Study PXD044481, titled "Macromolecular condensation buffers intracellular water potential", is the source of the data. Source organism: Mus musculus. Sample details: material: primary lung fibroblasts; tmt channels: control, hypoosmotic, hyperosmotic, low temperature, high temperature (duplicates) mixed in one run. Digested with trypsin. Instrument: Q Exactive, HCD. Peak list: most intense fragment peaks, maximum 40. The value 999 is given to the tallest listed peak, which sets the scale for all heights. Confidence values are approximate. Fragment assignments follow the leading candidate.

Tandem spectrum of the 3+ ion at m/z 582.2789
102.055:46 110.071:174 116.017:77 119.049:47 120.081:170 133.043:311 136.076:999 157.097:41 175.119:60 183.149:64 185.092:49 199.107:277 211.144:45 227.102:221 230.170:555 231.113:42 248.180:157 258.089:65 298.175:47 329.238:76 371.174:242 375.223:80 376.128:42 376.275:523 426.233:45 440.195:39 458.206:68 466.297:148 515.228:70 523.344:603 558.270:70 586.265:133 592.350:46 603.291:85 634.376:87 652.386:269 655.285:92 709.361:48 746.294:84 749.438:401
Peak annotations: imm. E = 102.055, imm. F = 120.081, a1 = 133.043, imm. Y = 136.076, internal SP-CO = 157.097, internal PL-CO = 183.149, internal SP = 185.092, internal PE-CO = 199.107, internal PL = 211.144, internal PE = 227.102, intact tag = 230.170, b2 = 258.089, internal PLS = 298.175, b3 = 371.174, y4^2 = 375.223, internal SGAC(cam) = 376.128, y1 = 376.275, internal PLSGA = 426.233, b4-H2O = 440.195, b4 = 458.206, b5 = 515.228, y2 = 523.344, a6 = 558.270, b6 = 586.265, y3-H2O = 634.376, y3 = 652.386, b7 = 746.294, y4 = 749.438
Leading candidate: C(cam)PLSGAC(cam)YSPEFK(tmt)
Confidence: 99%
Modified residues: carbamidomethylation on C1, carbamidomethylation on C7 and a TMT 6/10/11-plex tag on K13
Monoisotopic mass: 1743.8163 Da
Matched intensity: 84%
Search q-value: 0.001
Stretches of unproven order: C1-P2, Y8-S9